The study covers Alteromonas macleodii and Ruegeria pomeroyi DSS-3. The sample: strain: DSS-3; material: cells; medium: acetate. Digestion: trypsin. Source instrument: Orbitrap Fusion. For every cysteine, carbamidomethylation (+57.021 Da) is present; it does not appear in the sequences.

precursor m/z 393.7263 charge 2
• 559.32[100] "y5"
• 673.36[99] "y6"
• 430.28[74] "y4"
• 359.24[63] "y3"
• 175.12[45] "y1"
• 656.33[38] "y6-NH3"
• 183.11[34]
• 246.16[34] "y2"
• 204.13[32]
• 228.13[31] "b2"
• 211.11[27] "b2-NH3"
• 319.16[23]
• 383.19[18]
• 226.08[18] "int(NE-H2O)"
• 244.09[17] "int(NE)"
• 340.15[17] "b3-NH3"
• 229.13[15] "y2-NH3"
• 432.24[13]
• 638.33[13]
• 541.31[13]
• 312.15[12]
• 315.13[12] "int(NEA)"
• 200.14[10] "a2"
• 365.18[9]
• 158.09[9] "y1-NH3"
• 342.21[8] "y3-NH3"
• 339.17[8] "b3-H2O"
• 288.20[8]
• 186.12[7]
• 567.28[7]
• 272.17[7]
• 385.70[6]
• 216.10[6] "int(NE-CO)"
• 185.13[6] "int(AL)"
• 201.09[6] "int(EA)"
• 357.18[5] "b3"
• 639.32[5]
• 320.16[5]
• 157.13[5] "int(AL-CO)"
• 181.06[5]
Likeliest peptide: LNEALAR
Match confidence: 0.99
Alternatives: none found
Chemical formula: C33H59N11O11 | Monoisotopic mass: 785.4396 Da | Error: -1.9 ppm | Intensity explained: 75% | Cleavages seen: 6 of 6 | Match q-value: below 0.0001 | From protein: Valine--tRNA ligase (valS, Q5LP30) | Species: Ruegeria pomeroyi | Order taken from the database: none